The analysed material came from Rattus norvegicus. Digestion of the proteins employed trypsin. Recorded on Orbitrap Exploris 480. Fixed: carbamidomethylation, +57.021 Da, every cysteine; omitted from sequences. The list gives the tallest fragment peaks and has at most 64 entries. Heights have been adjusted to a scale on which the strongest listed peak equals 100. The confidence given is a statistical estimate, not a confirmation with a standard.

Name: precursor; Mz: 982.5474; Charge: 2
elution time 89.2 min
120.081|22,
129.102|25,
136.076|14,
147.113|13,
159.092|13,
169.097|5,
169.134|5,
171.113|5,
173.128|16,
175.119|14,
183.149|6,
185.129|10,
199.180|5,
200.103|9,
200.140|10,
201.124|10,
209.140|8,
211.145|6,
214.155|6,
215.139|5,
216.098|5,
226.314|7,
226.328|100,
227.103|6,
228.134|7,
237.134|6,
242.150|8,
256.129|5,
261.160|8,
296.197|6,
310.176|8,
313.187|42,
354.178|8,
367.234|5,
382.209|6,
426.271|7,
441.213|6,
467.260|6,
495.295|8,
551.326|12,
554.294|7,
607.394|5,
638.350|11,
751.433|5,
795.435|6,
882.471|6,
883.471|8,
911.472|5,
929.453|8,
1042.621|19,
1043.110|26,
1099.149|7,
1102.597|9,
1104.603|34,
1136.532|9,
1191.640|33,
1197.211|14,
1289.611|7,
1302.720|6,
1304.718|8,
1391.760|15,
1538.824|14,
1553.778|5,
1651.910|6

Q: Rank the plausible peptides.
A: IAQLFSISPQQISQIYK, probability 0.99

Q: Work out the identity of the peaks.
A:
- F immonium, 120.081
- y1-18, 129.102
- Y immonium, 136.076
- y1, 147.113
- b2, 185.129
- y2, 310.176
- b3, 313.187
- internal-PQQ, 354.178
- b4, 426.271
- internal-SPQQ, 441.213
- internal-PQQI, 467.260
- y4, 551.326
- internal-PQQIS, 554.294
- y5, 638.350
- y6, 751.433
- y9, 1104.603
- y10, 1191.640
- y11, 1304.718
- y12, 1391.760
- y13, 1538.824
- y14, 1651.910

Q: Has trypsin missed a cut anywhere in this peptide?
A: No missed sites.